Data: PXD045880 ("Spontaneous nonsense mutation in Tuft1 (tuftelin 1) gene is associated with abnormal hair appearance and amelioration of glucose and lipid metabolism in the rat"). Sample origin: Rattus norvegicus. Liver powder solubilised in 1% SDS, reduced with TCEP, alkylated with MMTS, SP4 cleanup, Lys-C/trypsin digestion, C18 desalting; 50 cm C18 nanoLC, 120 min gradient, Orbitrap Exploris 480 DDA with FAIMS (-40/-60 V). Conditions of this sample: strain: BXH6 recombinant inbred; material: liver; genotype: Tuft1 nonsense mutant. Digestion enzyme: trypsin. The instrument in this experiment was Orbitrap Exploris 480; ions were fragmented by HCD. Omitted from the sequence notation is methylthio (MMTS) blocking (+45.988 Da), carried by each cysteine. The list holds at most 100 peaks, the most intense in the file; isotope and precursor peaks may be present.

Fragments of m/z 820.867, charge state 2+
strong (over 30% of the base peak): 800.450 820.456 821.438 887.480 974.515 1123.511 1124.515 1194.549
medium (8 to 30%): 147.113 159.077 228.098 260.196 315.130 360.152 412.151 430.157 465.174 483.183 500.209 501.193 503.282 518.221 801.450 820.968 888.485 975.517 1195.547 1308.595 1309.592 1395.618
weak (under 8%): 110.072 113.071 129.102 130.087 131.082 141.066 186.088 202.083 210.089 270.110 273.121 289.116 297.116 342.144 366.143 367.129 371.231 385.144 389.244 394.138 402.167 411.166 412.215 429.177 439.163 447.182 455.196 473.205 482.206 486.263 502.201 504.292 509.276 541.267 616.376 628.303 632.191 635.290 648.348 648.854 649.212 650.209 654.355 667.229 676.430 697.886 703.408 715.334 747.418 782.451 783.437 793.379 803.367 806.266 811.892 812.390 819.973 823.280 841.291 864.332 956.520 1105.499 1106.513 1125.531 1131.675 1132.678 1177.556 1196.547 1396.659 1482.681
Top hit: GTSSNACSSPSINELK - almost certain, 99%
Mods: only the fixed ones | Chemical formula: C64H109N19O27S2 | Monoisotopic mass: 1639.7182 Da | Share of listed intensity explained: 66% | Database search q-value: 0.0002 | From protein: ADP-ribosyl cyclase/cyclic ADP-ribose hydrolase 1 (Cd38, Q64244) | Residues: 251-266
Annotated peaks:
y1-H2O: 129.102
y1-NH3: 130.087
a2: 131.082
b2-H2O: 141.066
y1: 147.113
b2: 159.077
internal NA: 186.088
internal SN: 202.083
b3-H2O: 228.098
y2: 260.196
internal SNA: 273.121
internal SSN: 289.116
b4-H2O: 315.130
internal SSNA: 360.152
y3-H2O: 371.231
y3: 389.244
b5-H2O: 429.177
b5-NH3: 430.157
b5: 447.182
y4-NH3: 486.263
b6-H2O: 500.209
b6-NH3: 501.193
b6-NH3 M+1: 502.201
y4: 503.282
b6: 518.221
y5: 616.376
b7-H2O: 649.212
b7: 667.229
y6: 703.408
y7-H2O: 782.451
y7-NH3: 783.437
y7: 800.450
y7 M+1: 801.450
b9-H2O: 823.280
b9: 841.291
y8: 887.480
y8 M+1: 888.485
y9-H2O: 956.520
y9: 974.515
y9 M+1: 975.517
y10-H2O: 1105.499
y10: 1123.511
y10 M+1: 1124.515
y11: 1194.549
y11 M+1: 1195.547
y11 M+2: 1196.547
y12: 1308.595
y12 M+1: 1309.592
y13: 1395.618
y14: 1482.681